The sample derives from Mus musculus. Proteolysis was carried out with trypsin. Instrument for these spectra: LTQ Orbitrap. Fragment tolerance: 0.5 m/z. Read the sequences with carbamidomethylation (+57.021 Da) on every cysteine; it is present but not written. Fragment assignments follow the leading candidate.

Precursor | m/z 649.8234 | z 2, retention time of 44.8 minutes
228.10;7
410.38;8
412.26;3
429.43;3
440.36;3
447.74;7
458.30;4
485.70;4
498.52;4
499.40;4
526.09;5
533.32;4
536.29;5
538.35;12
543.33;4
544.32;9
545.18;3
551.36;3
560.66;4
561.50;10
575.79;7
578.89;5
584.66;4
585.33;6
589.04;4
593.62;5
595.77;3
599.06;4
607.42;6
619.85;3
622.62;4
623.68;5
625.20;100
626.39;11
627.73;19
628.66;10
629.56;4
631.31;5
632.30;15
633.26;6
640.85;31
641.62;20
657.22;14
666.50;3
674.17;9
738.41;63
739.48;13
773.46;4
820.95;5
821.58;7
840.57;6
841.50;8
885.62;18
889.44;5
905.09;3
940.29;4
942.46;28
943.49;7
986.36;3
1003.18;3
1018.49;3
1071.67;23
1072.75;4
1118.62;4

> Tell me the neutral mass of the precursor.
In daltons, 1297.632, from (m/z − 1.00728) × 2.

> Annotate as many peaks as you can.
  410.38 y3 +NDR[Label:13C(6)]
  538.35 y4 +Q
  625.20 y5 +S
  738.41 y6 +I
  885.62 y7 +F
  942.46 y8 +G
  1071.67 y9 +E
  228.10 b2 +LN
  561.50 b5 +EGF
  674.17 b6 +I
  889.44 b8 +SQ
  1118.62 b10 +ND
  607.42 y5-H2O
  543.33 b5-H2O
  544.32 b5-NH3
  657.22 b6-NH3
  640.85 precursor-H2O^2
  545.18 b5-NH3 13C
  626.39 y5 13C
  739.48 y6 13C
  943.49 y8 13C
  1072.75 y9 13C

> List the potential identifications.
1. LNEGFISQNDR[Label:13C(6)], probability 0.99

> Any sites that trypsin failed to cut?
None were missed.